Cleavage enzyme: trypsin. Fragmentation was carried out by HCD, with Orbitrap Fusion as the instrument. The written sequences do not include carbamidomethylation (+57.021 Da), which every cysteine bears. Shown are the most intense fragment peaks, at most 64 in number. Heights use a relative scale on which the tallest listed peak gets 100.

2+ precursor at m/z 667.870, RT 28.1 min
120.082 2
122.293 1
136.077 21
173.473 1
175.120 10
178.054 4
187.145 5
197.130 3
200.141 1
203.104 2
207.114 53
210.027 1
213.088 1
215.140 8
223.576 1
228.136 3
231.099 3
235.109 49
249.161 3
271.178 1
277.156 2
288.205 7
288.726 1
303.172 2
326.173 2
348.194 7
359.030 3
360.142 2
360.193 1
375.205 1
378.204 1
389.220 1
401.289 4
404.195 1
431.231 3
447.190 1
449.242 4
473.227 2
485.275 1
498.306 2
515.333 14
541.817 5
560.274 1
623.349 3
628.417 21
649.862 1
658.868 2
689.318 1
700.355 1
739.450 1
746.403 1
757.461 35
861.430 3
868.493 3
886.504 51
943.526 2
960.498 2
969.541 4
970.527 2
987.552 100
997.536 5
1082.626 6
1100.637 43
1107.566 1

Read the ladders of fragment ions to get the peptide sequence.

The precursor ion at m/z 667.870 carries charge 2+, so its neutral mass is 1333.725 Da.

Starting from water plus a proton (19.018), the y series reads from the C-terminus:
y1 175.120: +156.102 = R
y2 288.205: +113.085 = L/I
y3 401.289: +113.084 = L/I
y4 515.333: +114.044 = N
y5 628.417: +113.084 = L/I
y6 757.461: +129.044 = E
y7 886.504: +129.043 = E
y8 987.552: +101.048 = T
y9 1100.637: +113.085 = L/I
Gap between the last y ion and the whole peptide (MH+): 234.10 = a mass that would fit A + Y, or F + S, or H + P

b ions, from the N-terminus, starting at a proton (1.007):
b2 235.109: +234.102 = a mass that would fit A + Y, or F + S, or H + P
b3 348.194: +113.085 = L/I
b4 449.242: +101.048 = T

Partial sequence: (234.102 Da)LTEELNLLR. Leu and Ile weigh the same, so both are written L.

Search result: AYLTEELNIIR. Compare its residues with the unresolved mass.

AY weighs 234.100, for the gap of 234.102.
The whole peptide comes to 1333.724 Da, against 1333.725 measured.

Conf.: 0.99
Fragment assignments:
136.077	imm. Y
175.120	y1
187.145	internal LT-CO
197.130	internal LT-H2O
200.141	internal LN-CO
203.104	internal TE-CO
207.114	a2
213.088	internal TE-H2O
215.140	internal LT
228.136	internal LN
231.099	internal TE
235.109	b2
249.161	internal YL-CO
271.178	y2-NH3
277.156	internal YL
288.205	y2
348.194	b3
360.142	internal TEE
360.193	internal YLT-H2O
378.204	internal YLT
401.289	y3
431.231	b4-H2O
449.242	b4
473.227	internal LTEE
485.275	y8-H2O^2+
498.306	y4-NH3
515.333	y4
541.817	y9-H2O^2+
560.274	b5-H2O
623.349	y10-H2O^2+
628.417	y5
658.868	precursor-H2O^2+
689.318	b6-H2O
739.450	y6-H2O
757.461	y6
868.493	y7-H2O
886.504	y7
969.541	y8-H2O
970.527	y8-NH3
987.552	y8
1082.626	y9-H2O
1100.637	y9